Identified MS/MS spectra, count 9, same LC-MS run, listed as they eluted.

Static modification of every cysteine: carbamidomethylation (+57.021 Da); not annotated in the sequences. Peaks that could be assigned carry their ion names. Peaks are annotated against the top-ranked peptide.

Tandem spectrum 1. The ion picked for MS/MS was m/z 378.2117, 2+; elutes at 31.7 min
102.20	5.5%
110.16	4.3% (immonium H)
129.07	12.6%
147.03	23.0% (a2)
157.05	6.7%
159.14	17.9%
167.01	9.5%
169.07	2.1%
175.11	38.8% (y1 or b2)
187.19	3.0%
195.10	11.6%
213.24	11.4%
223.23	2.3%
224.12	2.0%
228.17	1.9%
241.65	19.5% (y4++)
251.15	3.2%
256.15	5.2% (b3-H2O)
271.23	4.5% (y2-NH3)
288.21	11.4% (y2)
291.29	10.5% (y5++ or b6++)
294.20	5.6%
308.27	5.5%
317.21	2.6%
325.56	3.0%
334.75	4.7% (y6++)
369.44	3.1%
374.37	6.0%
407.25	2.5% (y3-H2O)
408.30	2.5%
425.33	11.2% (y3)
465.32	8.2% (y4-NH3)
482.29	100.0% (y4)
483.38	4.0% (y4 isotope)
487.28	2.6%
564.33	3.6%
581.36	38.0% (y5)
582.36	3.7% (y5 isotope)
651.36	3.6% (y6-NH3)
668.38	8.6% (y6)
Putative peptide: SSVGHIR (confidence 99%)
Modified residues: none | Precursor error: +0.3 ppm | Backbone bonds with an ion: 5 of 6 | Order taken from the database: I6-R7

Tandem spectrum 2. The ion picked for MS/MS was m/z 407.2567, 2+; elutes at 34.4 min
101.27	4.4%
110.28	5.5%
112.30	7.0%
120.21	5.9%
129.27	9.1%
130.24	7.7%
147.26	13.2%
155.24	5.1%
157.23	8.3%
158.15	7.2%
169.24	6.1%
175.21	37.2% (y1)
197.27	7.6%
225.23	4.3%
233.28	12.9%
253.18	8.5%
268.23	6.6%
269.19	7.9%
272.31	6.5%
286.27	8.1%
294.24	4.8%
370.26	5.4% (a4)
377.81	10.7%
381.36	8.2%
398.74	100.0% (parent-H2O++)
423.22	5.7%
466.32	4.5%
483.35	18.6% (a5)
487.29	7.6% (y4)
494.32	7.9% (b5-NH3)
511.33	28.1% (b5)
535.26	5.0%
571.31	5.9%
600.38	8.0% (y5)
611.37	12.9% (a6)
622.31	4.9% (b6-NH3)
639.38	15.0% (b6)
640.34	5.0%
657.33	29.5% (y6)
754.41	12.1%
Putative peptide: RGLAIQR (confidence 99%)
Modified residues: none | Precursor error: +1.0 ppm | Backbone bonds with an ion: 5 of 6 | Order taken from the database: A4-I5

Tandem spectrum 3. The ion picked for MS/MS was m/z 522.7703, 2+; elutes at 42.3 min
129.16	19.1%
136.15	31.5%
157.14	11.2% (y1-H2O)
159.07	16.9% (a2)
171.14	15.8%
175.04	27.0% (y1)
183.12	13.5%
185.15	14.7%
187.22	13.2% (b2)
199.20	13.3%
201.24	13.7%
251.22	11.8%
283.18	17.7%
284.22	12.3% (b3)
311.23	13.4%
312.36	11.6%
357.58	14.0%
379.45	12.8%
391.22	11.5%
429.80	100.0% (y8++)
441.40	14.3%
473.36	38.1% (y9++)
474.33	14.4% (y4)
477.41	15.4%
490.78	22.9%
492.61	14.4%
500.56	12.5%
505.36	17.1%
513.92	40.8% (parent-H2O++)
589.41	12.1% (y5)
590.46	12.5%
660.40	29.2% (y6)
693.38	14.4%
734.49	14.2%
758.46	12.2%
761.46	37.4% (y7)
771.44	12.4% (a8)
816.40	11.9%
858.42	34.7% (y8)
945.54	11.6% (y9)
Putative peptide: VSPTADDLAR (confidence 99%)
Modified residues: none | Precursor error: +1.3 ppm | Backbone bonds with an ion: 7 of 9 | Order taken from the database: D7-A9

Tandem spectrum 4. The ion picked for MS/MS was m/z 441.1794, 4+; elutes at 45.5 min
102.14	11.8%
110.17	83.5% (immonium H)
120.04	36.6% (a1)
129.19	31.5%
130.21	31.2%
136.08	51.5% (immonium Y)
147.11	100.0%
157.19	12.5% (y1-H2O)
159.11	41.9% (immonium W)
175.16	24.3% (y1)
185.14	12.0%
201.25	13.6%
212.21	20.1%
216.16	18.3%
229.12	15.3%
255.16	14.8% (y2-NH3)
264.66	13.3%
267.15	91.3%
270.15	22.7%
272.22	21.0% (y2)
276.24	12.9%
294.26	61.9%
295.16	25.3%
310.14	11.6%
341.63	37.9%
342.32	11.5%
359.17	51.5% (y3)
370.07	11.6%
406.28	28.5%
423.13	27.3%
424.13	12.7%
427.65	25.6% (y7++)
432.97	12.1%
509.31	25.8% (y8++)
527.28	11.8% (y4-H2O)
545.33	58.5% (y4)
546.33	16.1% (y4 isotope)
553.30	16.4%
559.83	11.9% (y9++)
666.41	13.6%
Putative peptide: M(+15.99)DDHETYGDHWSPR (confidence 99%)
Modified residues: oxidation on M1 | Precursor error: +2.0 ppm | Backbone bonds with an ion: 7 of 13 | Order taken from the database: M1-E5, G8-H10

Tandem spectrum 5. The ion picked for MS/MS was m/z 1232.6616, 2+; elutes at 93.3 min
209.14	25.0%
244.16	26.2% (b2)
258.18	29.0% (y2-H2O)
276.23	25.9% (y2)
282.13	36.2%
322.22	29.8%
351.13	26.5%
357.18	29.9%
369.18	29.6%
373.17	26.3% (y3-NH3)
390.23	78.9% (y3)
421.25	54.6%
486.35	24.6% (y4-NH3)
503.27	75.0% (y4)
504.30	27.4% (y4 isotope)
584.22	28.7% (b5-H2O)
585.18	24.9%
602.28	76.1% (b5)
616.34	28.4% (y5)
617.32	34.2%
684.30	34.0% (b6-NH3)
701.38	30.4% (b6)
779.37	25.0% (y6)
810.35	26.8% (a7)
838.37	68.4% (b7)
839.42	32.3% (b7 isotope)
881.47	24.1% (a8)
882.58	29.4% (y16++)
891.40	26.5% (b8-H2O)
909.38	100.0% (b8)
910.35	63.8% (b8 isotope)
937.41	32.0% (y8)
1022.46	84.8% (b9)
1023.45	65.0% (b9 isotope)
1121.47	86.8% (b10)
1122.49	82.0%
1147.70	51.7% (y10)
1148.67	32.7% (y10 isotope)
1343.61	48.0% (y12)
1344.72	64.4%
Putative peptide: ENTQEVHAIVPVPIASYLLNEK (confidence 99%)
Modified residues: none | Precursor error: +3.1 ppm | Backbone bonds with an ion: 14 of 21 | Order taken from the database: E1-N2, T3-E5, P11-V12, P13-I14, A15-S16, E21-K22

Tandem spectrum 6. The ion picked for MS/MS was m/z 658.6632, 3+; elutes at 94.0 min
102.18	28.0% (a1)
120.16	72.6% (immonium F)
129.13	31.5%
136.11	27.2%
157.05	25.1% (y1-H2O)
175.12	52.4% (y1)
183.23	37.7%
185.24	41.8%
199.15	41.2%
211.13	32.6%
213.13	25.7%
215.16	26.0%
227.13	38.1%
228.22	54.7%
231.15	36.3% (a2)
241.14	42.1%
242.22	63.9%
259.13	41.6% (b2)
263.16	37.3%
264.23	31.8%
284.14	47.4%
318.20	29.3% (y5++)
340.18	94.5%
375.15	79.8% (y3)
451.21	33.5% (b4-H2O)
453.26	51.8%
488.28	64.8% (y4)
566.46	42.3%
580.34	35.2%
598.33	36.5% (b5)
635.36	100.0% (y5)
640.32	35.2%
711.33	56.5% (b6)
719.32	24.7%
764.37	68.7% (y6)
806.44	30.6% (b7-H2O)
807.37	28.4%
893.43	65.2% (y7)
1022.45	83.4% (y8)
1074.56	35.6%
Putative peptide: EEPLEILQEEEFIAER (confidence 99%)
Modified residues: none | Precursor error: +2.4 ppm | Backbone bonds with an ion: 10 of 15 | Order taken from the database: P3-E5, L7-Q8, A14-E15

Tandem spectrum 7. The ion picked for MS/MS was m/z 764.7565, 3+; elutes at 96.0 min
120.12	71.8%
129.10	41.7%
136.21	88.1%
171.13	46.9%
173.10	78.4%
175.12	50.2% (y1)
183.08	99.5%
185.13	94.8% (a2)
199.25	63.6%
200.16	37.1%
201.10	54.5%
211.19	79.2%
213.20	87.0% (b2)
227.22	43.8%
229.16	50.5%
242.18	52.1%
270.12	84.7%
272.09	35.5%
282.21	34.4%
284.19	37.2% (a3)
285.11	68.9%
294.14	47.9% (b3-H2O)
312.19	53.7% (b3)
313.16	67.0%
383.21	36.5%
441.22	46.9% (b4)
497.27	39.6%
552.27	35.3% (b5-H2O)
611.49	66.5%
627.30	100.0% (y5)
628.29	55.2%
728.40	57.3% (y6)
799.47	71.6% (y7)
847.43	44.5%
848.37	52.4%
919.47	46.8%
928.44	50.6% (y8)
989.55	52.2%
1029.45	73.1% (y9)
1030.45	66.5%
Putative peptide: LVVEECLPLPLTEATPLLER (confidence 90%)
Modified residues: only the fixed ones | Precursor error: +1.3 ppm | Backbone bonds with an ion: 9 of 19 | Order taken from the database: L1-V2, E5-L11, P16-E19

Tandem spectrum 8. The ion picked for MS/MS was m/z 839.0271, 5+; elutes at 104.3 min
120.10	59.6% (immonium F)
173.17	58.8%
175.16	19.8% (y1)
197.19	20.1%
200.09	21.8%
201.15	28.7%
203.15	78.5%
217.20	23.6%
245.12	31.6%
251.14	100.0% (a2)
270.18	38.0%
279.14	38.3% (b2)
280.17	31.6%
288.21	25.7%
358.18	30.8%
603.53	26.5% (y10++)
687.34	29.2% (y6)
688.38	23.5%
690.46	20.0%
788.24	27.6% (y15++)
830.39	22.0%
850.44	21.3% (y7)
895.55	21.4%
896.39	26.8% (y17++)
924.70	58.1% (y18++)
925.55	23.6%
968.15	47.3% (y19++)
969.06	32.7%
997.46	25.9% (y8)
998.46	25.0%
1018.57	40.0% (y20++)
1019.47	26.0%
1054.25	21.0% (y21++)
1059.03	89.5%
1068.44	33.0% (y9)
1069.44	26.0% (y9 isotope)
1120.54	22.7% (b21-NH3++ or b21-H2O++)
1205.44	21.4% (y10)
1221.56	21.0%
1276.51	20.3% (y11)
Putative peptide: FMAQMLTHISGDKPVTILTATSGDTGAAVAHAFYGLENVR (confidence 90%)
Modified residues: none | Precursor error: +1.5 ppm | Backbone bonds with an ion: 14 of 39 | Order taken from the database: F1-M2, A3-T19, D24-T25, G26-V29, G35-V39

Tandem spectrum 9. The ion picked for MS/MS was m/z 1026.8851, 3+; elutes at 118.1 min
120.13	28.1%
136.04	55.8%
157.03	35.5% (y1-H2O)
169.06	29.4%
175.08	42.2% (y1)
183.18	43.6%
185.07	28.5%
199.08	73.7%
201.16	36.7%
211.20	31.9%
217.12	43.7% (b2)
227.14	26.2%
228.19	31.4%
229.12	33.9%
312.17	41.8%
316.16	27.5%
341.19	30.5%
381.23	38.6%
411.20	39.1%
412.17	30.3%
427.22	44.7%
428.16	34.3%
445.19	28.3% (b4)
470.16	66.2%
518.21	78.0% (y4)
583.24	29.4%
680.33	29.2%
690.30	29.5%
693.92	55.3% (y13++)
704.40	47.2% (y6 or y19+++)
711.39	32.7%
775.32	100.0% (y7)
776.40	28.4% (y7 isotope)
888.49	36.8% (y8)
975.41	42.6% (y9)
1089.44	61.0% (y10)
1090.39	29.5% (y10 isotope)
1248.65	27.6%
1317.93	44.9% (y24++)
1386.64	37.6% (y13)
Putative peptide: ESIDPIEAIRPAWLTPTVNSIAADLMVR (confidence 90%)
Modified residues: none | Precursor error: +3.7 ppm | Backbone bonds with an ion: 9 of 27 | Order taken from the database: E1-S2, I3-D4, P5-T15, P16-V18, A22-D24, L25-V27

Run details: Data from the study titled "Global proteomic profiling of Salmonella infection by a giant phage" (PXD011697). The sample comes from Salmonella phage SPN3US. Conditions of this sample: material: cells; medium: M9CA medium with glucose. Cleaved with trypsin. The measurements were made on Orbitrap Fusion Lumos. The fragment scans are low resolution (about ±0.5 m/z).